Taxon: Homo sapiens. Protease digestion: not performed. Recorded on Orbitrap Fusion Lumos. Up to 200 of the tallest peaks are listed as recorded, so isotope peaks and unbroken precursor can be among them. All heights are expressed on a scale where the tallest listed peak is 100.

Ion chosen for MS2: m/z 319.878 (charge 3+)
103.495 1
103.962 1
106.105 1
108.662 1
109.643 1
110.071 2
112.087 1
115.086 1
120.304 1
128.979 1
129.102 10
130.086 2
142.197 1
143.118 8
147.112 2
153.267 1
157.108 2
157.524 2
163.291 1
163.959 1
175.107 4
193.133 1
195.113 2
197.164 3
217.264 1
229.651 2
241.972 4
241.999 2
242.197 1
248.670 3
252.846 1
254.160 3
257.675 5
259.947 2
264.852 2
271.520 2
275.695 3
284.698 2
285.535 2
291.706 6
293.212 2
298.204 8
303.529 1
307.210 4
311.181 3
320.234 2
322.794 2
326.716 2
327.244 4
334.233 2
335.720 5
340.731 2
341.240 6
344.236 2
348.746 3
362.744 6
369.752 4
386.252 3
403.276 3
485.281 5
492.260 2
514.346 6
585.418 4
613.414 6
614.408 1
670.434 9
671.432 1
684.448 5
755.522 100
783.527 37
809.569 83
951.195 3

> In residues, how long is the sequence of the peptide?
Residue count: 9.

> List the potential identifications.
1) RTKKVGIVG - almost certain, 99%

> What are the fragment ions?
y2	175.107
b3	386.252
b4	514.346
b4^2	257.675
b5	613.414
b5^2	307.210
b6	670.434
b6^2	335.720
b7	783.527
b4-H2O^2	248.670
b5-H2O^2	298.204
b6-H2O^2	326.716
a5	585.418
a7	755.522
immonium R-NH3	112.087
b6 iso1	671.432

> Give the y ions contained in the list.
y2.

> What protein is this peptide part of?
Large ribosomal subunit protein eL43 (RPL37A, P61513), residues 4 to 12.

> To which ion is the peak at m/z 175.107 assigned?
The peak at m/z 175.107 is assigned to y2, which represents the last 2 residues (VG), charge 1+.